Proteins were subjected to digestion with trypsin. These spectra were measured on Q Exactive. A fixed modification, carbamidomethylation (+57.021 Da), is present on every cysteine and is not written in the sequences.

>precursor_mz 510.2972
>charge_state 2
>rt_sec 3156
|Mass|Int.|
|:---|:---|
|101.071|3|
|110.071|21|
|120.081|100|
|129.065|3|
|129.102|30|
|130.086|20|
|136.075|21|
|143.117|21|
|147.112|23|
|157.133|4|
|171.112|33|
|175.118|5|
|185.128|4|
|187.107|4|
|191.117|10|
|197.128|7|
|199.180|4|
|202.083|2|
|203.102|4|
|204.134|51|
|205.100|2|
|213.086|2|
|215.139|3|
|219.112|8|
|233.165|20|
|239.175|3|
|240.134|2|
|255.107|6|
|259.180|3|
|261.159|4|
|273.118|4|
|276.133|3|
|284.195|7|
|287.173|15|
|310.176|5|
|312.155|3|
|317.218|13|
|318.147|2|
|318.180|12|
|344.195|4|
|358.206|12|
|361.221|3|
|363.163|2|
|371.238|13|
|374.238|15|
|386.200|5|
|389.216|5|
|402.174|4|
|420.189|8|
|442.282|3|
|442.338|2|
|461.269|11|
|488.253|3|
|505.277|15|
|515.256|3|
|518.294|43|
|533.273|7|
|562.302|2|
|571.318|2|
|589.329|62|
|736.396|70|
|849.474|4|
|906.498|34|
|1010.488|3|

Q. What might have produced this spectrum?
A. IGIFAGSGIGK [0.99]

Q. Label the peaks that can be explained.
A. 120.081 = F immonium | 736.396 = y8 | 589.329 = y7 | 204.134 = y2 | 518.294 = y6 | 906.498 = y10 | 171.112 = b2 | 129.102 = y1-H2O | 147.112 = y1 | 143.117 = a2 | 233.165 = int. IF-CO | 130.086 = y1-NH3 | 374.238 = y4 | 317.218 = y3 | 318.180 = int. GIF | 461.269 = y5 | 191.117 = int. FA-CO | 219.112 = int. FA | 284.195 = b3 | 389.216 = int. GIFA | 261.159 = int. IF | 187.107 = y2-NH3 | 849.474 = y9 | 273.118 = int. AGSG | 276.133 = int. FAG | 129.065 = int. AG | 101.071 = int. AG-CO | 202.083 = int. GSG | 571.318 = y7-H2O | 363.163 = int. FAGS

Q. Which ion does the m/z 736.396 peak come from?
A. The identity of the m/z 736.396 peak is y8: the last 8 residues (FAGSGIGK), charge 1+.

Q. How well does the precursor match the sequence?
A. With a calculated m/z of 510.2978, the error comes to -1.3 ppm.